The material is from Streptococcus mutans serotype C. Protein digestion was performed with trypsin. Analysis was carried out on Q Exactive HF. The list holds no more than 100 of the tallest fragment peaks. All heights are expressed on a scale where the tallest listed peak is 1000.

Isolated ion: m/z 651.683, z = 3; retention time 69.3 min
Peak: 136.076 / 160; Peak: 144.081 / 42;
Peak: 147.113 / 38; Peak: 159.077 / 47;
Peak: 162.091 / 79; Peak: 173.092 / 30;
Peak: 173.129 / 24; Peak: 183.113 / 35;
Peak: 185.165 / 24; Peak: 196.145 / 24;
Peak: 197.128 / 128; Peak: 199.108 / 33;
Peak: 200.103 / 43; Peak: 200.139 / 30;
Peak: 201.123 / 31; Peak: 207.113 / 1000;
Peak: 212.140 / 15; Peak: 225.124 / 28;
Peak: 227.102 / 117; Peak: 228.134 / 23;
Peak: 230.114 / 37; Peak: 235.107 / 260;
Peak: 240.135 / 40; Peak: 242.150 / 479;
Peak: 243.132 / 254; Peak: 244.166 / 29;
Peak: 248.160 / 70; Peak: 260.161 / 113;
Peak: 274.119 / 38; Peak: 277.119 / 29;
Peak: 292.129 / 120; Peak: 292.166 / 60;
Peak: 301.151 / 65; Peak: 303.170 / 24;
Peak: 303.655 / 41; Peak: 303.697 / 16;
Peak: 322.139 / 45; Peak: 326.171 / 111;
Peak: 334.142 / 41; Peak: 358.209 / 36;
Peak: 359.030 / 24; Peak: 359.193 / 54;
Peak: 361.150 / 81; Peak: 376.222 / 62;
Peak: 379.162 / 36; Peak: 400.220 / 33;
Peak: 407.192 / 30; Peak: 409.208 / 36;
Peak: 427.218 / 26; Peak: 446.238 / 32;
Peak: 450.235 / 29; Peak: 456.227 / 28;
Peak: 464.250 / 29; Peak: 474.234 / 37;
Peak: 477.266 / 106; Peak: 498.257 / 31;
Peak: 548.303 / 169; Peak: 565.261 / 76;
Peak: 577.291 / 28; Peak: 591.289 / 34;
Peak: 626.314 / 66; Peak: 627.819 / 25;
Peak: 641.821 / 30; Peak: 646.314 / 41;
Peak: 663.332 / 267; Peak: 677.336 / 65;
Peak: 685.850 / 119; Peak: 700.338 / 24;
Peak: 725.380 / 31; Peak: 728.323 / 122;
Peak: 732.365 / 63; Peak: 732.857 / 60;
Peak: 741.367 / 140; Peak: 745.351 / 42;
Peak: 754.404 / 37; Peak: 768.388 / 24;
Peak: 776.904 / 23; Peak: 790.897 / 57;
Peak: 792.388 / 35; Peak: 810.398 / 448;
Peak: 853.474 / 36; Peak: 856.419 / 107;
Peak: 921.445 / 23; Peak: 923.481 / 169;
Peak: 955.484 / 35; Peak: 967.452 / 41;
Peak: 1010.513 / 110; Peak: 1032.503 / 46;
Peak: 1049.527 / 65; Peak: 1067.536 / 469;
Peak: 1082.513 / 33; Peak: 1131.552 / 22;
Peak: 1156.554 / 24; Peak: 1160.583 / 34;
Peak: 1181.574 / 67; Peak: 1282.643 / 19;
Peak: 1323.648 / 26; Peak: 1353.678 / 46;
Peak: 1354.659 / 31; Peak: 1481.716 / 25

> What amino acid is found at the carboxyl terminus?
L/I (leucine or isoleucine).

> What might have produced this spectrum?
SAYKDYKPEVTAQVIQL
Est. probability: 99%

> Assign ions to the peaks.
136.08 immonium Y, 159.08 b_2, 242.15 y_2-H2O, 243.13 y_2-NH3, 260.16 y_2, 322.14 b_3, 450.24 b_4, 565.26 b_5, 591.29 b_10 2+, 641.82 b_11 2+, 677.34 b_12 2+, 728.32 b_6, 732.37 b_13-H2O 2+, 732.86 b_13-NH3 2+, 741.37 b_13 2+, 790.90 b_14 2+, 856.42 b_7, 1082.51 b_9, 1181.57 b_10, 1282.64 b_11, 1353.68 b_12, 1481.72 b_13

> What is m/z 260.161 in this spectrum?
The ion observed at m/z 260.161 is y_2. It represents the last 2 residues (QL), charge 1+.

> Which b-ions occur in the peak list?
b2, b3, b4, b5, b6, b7, b9, b10, b11, b12, b13 and b14.